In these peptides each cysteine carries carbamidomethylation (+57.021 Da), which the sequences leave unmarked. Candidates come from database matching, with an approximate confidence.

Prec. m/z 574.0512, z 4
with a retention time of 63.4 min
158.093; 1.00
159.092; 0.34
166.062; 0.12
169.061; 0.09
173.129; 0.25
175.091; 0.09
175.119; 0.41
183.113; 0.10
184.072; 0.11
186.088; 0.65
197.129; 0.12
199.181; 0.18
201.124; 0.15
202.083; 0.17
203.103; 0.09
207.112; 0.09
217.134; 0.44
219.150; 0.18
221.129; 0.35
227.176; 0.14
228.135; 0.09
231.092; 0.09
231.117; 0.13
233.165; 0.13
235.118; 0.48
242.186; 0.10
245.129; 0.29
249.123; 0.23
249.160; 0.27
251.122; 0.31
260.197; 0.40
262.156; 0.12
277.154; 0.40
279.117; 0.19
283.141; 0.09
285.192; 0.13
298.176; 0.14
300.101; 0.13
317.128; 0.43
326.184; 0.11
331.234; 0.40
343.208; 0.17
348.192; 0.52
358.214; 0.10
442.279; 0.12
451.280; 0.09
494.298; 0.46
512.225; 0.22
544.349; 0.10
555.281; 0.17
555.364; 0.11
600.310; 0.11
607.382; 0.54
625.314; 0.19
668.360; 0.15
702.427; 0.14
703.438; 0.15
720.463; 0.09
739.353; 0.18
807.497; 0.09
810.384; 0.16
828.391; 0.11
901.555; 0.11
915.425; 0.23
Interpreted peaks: 260.197 y2 +LK | 331.234 y3 +A | 494.298 y4 +Y | 607.382 y5 +I | 720.463 y6 +I | 807.497 y7 +S | 186.088 b2 +NA | 317.128 b3 +M | 242.186 y2-H2O | 703.438 y6-NH3 | 169.061 b2-NH3 | 300.101 b3-NH3 | 158.093 a2 | 348.192 internal IYA | 512.225 internal PHYN | 625.314 internal PHYNL | 739.353 internal PHYNLN
Putative peptide: NAMFVPHYNLNANSIIYALK (45%) or NAMFVPHYNLNANSILYALK (45%)
Leucine and isoleucine cannot be told apart here.
Precursor neutral mass: 2292.176 Da

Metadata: Cleaved with trypsin. Fragmentation type: HCD.